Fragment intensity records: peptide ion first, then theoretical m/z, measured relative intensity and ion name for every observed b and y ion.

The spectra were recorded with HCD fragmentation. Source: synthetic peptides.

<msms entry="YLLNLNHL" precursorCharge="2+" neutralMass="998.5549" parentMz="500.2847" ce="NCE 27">
<MZ>132.102 269.161 277.155 362.211 383.204 390.239 418.753 496.288 610.331 723.415 836.499</MZ>
<h>3 15 43 3 11 2 2 9 36 100 17</h>
<ion>"y(1)" "y(2)" "b(2)" "y(6)^2+" "y(3)" "b(3)" "y(7)^2+" "y(4)" "y(5)" "y(6)" "y(7)"</ion>
</msms>

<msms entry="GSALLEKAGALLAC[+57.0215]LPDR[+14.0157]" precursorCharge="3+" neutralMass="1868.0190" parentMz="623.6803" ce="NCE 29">
<MZ>145.061 189.135 201.111 216.098 257.653 304.162 329.182 337.668 373.187 401.214 429.729 442.266 449.753 506.295 514.298 562.837 571.309 598.356 649.866 674.329 699.404 714.387 745.366 770.441 770.929 827.462 858.450 862.990 898.499 971.534 1011.583 1042.571 1099.593 1124.667 1170.630 1195.704</MZ>
<h>2 17 3 8 2 1 11 10 6 87 4 11 6 10 41 7 10 3 7 93 3 11 100 5 17 11 26 2 31 4 46 1 4 7 4 6</h>
<ion>"b(2)" "y(1)" "y(3)^2+" "b(3)" "y(4)^2+" "y(2)" "b(4)" "y(5)^2+" "y(6)^2+" "y(3)" "y(7)^2+" "b(5)" "b(10)^2+" "b(11)^2+" "y(4)" "b(12)^2+" "b(6)" "b(13)^2+" "y(12)^2+" "y(5)" "b(7)" "y(13)^2+" "y(6)" "b(8)" "y(14)^2+" "b(9)" "y(7)" "y(16)^2+" "b(10)" "y(8)" "b(11)" "y(9)" "y(10)" "b(12)" "y(11)" "b(13)"</ion>
</msms>

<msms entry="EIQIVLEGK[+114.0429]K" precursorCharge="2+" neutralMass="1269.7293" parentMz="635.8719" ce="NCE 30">
<MZ>147.113 243.134 371.193 389.251 394.237 446.272 484.277 514.809 571.351 575.315 583.345 688.399 696.429 787.467 900.551 1028.610</MZ>
<h>5 10 47 6 2 33 17 8 2 37 9 86 2 100 59 29</h>
<ion>"y(1)" "b(2)" "b(3)" "y(2)" "y(6)^2+" "y(3)" "b(4)" "y(8)^2+" "y(9)^2+" "y(4)" "b(5)" "y(5)" "b(6)" "y(6)" "y(7)" "y(8)"</ion>
</msms>

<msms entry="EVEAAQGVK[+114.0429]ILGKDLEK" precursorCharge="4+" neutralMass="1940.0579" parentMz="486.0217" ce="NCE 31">
<MZ>147.113 229.118 276.155 345.195 358.161 386.568 389.239 401.737 419.591 429.198 438.598 458.279 481.284 500.235 504.266 504.963 528.642 579.348 628.882 632.361 657.393 689.383 721.422 756.941 792.459 802.467 915.551 1157.689</MZ>
<h>14 8 4 5 3 3 9 10 4 3 6 5 5 3 7 7 3 33 15 3 100 29 16 19 4 17 8 3</h>
<ion>"y(1)" "b(2)" "y(2)" "y(6)^2+" "b(3)" "y(9)^3+" "y(3)" "y(7)^2+" "y(10)^3+" "b(4)" "y(11)^3+" "y(8)^2+" "y(12)^3+" "b(5)" "y(4)" "y(13)^3+" "y(14)^3+" "y(9)^2+" "y(10)^2+" "y(5)" "y(11)^2+" "y(6)" "y(12)^2+" "y(13)^2+" "y(14)^2+" "y(7)" "y(8)" "y(9)"</ion>
</msms>

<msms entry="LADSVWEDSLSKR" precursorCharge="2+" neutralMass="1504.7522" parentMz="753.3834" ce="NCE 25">
<MZ>175.119 185.128 300.155 303.214 387.187 390.246 486.256 503.330 510.759 560.293 590.362 603.809 661.323 672.335 696.841 705.389 801.378 834.432 916.405 1020.511 1119.579 1206.611 1321.638 1331.648 1392.675</MZ>
<h>9 8 10 2 15 7 13 2 7 4 19 24 38 6 16 19 3 32 5 100 12 7 10 1 1</h>
<ion>"y(1)" "b(2)" "b(3)" "y(2)" "b(4)" "y(3)" "b(5)" "y(4)" "y(8)^2+" "y(9)^2+" "y(5)" "y(10)^2+" "y(11)^2+" "b(6)" "y(12)^2+" "y(6)" "b(7)" "y(7)" "b(8)" "y(8)" "y(9)" "y(10)" "y(11)" "b(12)" "y(12)"</ion>
</msms>